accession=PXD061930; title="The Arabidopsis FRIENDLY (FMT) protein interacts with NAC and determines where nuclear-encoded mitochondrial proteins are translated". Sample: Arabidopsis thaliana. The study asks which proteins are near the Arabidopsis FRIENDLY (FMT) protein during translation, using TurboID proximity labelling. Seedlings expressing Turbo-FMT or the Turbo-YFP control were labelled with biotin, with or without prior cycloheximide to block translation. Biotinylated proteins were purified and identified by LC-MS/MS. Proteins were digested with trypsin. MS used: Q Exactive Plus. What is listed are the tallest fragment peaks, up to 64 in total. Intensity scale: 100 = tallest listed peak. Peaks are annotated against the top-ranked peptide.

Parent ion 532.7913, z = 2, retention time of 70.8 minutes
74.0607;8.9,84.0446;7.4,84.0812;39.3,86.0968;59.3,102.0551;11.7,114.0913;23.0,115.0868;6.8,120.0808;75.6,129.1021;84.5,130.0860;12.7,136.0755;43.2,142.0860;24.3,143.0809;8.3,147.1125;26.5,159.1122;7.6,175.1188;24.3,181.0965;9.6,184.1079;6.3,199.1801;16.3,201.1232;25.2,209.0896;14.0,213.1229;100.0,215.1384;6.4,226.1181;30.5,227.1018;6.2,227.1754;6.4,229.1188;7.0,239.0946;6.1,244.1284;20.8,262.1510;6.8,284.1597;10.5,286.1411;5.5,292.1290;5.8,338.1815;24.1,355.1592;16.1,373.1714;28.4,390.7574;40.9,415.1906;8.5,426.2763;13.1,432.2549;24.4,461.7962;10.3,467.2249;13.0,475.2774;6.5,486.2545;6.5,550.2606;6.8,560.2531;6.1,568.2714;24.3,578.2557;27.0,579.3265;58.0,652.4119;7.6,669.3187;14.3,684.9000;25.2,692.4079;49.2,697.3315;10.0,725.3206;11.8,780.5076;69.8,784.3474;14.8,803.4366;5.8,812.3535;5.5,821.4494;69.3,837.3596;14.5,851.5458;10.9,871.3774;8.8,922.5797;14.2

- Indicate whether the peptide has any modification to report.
  None to report.

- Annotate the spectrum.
  175.1188 is y1 +R; 262.1510 is y2 +S; 432.2549 is y4 +GI; 579.3265 is y5 +F; 692.4079 is y6 +I; 821.4494 is y7 +E; 475.2774 is y8²⁺ +K; 244.1284 is b2 +DK; 373.1714 is b3 +E; 486.2545 is b4 +I; 803.4366 is b7 +FGI; 226.1181 is b2-H2O; 227.1018 is b2-NH3; 355.1592 is b3-H2O; 84.0446 is immonium E-H2O; 84.0812 is immonium K-NH3; 86.0968 is immonium L/I; 102.0551 is immonium E; 120.0808 is immonium F

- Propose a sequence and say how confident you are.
  DKEIFGISR
Chance of being right: 99%

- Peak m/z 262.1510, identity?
  It is y2 at m/z 262.1510: the last 2 residues (SR), charge 1+.

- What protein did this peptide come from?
  Bifunctional ligase/repressor BirA (birA, P06709, Escherichia coli), residues 282 to 290.